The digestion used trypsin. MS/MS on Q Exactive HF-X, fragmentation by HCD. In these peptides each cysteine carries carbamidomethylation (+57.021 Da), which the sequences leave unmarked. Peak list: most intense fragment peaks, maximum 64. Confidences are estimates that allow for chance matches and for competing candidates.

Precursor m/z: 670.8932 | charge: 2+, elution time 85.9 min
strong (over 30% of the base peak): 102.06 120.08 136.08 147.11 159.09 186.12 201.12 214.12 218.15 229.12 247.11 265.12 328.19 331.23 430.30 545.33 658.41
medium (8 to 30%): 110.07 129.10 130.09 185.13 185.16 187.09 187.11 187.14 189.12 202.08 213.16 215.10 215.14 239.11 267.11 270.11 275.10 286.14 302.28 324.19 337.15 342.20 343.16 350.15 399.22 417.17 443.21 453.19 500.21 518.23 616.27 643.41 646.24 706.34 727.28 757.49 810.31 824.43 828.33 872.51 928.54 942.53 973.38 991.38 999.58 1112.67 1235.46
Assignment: EVLAGDIAAAIGLK
Confidence: 90%
Modified residues: none | Chemical formula: C60H105N15O19 | Matched intensity: 22% | Order taken from the database: E1-V2, G5-I7, I11-L13
Labelled peaks: 102.06 is a(1), 129.10 is y(1)-H2O, 130.09 is y(1)-NH3, 147.11 is y(1), 201.12 is a(2), 229.12 is b(2), 324.19 is b(3)-H2O, 342.20 is b(3), 430.30 is y(4), 643.41 is y(7), 928.54 is y(10), 999.58 is y(11), 1112.67 is y(12)